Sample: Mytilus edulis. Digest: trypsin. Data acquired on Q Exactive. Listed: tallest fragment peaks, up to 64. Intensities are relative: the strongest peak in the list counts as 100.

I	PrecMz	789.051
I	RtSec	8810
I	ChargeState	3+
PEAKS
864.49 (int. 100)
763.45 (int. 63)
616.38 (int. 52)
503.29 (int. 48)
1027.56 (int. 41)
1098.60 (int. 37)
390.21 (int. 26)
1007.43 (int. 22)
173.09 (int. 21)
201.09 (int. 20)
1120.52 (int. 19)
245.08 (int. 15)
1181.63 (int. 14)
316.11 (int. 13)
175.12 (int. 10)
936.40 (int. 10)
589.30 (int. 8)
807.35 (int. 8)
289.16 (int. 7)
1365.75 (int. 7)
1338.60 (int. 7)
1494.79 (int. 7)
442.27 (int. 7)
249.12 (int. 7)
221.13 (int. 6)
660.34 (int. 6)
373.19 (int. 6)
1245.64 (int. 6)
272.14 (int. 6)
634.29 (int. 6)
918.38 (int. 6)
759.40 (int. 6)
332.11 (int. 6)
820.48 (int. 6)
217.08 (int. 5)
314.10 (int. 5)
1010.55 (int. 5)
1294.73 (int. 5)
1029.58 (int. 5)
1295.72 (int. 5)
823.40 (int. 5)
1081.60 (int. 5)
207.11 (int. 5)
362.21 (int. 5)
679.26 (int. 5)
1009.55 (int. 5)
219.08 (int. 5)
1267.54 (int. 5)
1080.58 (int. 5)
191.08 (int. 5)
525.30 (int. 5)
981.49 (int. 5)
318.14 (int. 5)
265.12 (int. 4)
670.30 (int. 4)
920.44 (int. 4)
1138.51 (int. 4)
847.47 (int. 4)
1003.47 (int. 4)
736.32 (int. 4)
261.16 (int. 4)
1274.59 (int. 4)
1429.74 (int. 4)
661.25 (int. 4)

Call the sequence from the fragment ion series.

Since the precursor at m/z 789.051 has charge 3+, its neutral mass is 2364.131 Da.

y series (read from the C-terminus; start 19.018, water plus a proton):
y1 175.12: +156.10 = R
y2 289.16: +114.04 = N
y3 390.21: +101.05 = T
y4 503.29: +113.08 = L/I
y5 616.38: +113.09 = L/I
y6 763.45: +147.07 = F
y7 864.49: +101.04 = T
y8 1027.56: +163.07 = Y
y9 1098.60: +71.04 = A
y10 1245.64: +147.04 = M(+15.99)
y12 1429.74: +184.10 = a gap (could be P + S, in either order)
Intact peptide (MH+) less the final y ion: 935.40 = a gap (residues unknown)

b ladder from the N-terminus, baseline proton = 1.007:
b2 201.09: +200.08 = a gap (could be A + E, in either order)
b3 316.11: +115.02 = D
b ion 679.26: +363.15 = a gap (residues unknown)
b ion 807.35: +128.09 = K
b ion 936.40: +129.05 = E
b ion 1007.43: +71.03 = A
b ion 1120.52: +113.09 = L/I
b ion 1267.54: +147.02 = M(+15.99)
b ion 1338.60: +71.06 = A

Partial sequence: {200.08}D{363.15}KEALM(+15.99)AYTFLLTNR. L is written for L/I.

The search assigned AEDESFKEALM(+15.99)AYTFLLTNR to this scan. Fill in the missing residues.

AE weighs 200.080, for the gap of 200.08.
ESF weighs 363.143, for the gap of 363.15.
Peptide mass: 2364.131 Da (calculated).

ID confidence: high
Marked peaks: a2 (173.09) | y1 (175.12) | int(M(+15.99)A-CO) (191.08) | b2 (201.09) | int(ES) (217.08) | int(M(+15.99)A) (219.08) | int(TF-CO) (221.13) | int(ED) (245.08) | int(TF) (249.12) | int(FL) (261.16) | int(YT) (265.12) | y2-NH3 (272.14) | y2 (289.16) | int(DES-H2O) (314.10) | b3 (316.11) | int(DES) (332.11) | int(TFL) (362.21) | y3-NH3 (373.19) | y3 (390.21) | int(KEAL) (442.27) | y4 (503.29) | y5 (616.38) | b11++ (634.29) | b6-H2O (661.25) | b6 (679.26) | y6 (763.45) | b7 (807.35) | y7-NH3 (847.47) | y7 (864.49) | b8-H2O (918.38) | b8 (936.40) | b9 (1007.43) | y8-H2O (1009.55) | y8-H2O 13C (1010.55) | y8 (1027.56) | y9-H2O (1080.58) | y9 (1098.60) | b10 (1120.52) | y10-CH4SO (1181.63) | y10 (1245.64) | b11 (1267.54) | b12-CH4SO (1274.59) | b12 (1338.60) | y12-CH4SO (1365.75) | y12 (1429.74) | y13-CH4SO (1494.79)